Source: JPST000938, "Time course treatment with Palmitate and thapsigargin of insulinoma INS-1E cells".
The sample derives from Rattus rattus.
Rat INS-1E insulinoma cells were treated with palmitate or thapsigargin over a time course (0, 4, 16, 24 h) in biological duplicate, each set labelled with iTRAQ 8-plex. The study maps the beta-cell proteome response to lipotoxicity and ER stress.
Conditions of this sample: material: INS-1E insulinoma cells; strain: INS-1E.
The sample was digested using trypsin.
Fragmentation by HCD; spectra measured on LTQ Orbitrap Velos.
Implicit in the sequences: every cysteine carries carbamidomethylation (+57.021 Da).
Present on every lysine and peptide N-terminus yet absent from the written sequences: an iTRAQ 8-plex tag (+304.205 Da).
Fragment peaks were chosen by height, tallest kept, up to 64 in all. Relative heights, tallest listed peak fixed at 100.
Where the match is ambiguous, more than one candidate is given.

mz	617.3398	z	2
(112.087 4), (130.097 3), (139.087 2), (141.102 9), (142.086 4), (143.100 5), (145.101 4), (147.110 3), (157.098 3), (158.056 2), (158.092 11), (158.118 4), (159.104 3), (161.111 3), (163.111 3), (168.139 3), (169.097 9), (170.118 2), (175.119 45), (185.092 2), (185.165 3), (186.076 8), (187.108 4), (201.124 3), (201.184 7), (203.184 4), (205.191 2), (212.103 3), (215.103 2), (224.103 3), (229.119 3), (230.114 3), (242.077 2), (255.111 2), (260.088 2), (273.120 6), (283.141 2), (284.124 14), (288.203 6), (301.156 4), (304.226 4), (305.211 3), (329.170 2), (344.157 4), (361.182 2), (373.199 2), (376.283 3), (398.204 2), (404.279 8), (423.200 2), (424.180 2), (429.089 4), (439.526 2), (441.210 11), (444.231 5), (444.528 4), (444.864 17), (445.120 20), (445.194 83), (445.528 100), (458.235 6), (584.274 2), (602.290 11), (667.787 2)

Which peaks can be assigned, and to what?
175.119,y1
361.182,y3
458.235,y4
602.290,y6
404.279,b1
158.092,y1-NH3
273.120,y2-NH3
344.157,y3-NH3
441.210,y4-NH3
584.274,y6-H2O
376.283,a1
242.077,internal DGS-H2O
260.088,internal DGS
284.124,internal PAD
112.087,immonium R-NH3
305.211,tag ion

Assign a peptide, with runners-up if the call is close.
VIDGSPADR, 99%

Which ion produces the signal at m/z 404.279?
m/z: 404.279 | Ion: b1 | Description: the first residue (V), charge 1+